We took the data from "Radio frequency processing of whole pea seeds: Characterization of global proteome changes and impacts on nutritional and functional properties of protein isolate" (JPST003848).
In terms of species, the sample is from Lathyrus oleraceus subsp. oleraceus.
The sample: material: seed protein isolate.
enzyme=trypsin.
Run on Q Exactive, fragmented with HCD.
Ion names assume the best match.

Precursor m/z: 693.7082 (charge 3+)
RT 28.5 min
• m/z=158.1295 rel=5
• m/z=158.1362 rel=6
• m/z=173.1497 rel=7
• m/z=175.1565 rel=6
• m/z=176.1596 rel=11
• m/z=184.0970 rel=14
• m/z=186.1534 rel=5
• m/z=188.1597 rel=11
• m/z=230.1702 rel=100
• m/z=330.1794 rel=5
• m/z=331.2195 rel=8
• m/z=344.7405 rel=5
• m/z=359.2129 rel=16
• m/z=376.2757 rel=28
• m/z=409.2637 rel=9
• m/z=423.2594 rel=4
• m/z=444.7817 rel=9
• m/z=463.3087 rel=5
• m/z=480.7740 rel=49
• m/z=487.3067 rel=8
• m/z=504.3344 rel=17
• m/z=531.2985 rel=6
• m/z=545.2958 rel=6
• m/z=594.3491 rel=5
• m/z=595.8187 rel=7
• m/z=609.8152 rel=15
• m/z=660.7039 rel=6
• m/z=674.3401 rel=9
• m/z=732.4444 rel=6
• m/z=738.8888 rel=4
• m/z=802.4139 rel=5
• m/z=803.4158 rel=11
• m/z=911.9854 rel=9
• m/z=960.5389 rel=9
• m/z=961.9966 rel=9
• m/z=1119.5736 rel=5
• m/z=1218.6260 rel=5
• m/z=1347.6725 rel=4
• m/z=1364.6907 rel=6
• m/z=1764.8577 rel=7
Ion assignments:
ion	m/z
y1 +K(tmt)	376.28
y2 +Q	504.33
y3 +K(succ)	732.44
y6 +EEE	1119.57
b1 +(tmt)-E	359.21
b3++ +K(tmt)E	423.26
b4 +D	960.54
b4++	480.77
b5++ +E	545.30
b6 +E	1218.63
b6++	609.82
b7 +E	1347.67
b7++	674.34
y2-NH3	487.31
a1	331.22
cleaved tag	230.17
Hits:
  (tmt)-EK(tmt)EDEEEK(succ)QK(tmt), 90%
Molecular formula: C80[13C]12H150N17[15N]3O33
Theoretical neutral mass: 2078.0988 Da
Share of listed intensity explained: 62%
Backbone bonds with an ion: 8 of 9
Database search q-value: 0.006
Observed mass: 2078.103 Da
Order not shown by the fragments: K2-E3